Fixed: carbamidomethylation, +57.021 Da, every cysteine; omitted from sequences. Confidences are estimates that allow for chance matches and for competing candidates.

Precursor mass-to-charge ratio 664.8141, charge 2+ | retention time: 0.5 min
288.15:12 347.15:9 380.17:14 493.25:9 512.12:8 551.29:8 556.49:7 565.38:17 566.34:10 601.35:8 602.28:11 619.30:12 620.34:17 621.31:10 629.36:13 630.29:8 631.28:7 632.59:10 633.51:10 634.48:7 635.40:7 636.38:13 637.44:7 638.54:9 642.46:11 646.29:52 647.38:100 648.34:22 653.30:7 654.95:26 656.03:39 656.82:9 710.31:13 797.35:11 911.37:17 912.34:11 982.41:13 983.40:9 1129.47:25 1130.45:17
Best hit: AQFANSGSNSAFK - 99%
Monoisotopic mass: 1327.6157 Da | Mass error: -1.5 ppm | Matched intensity: 37% | Bond coverage: 7 of 12 | Residues the ladder does not order: S8-K13
Fragment annotation:
288.15 12 unknown
347.15 9 b3
380.17 14 unknown
493.25 9 unknown
512.12 8 unknown
551.29 8 unknown
556.49 7 unknown
565.38 17 y11++
566.34 10 unknown
601.35 8 b6-H2O
602.28 11 b6-NH3
619.30 12 b6
620.34 17 unknown
621.31 10 unknown
629.36 13 y12++
630.29 8 unknown
631.28 7 unknown
632.59 10 unknown
633.51 10 unknown
634.48 7 unknown
635.40 7 unknown
636.38 13 unknown
637.44 7 unknown
638.54 9 unknown
642.46 11 unknown
646.29 52 unknown
647.38 100 unknown
648.34 22 unknown
653.30 7 y6
654.95 26 unknown
656.03 39 precursor-H2O++
656.82 9 unknown
710.31 13 y7
797.35 11 y8
911.37 17 y9
912.34 11 y9 isotope
982.41 13 y10
983.40 9 y10 isotope
1129.47 25 y11
1130.45 17 y11 isotope

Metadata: Digestion was done with trypsin. Instrument of acquisition: LTQ Orbitrap Velos. The fragment scans are low resolution (about ±0.5 m/z).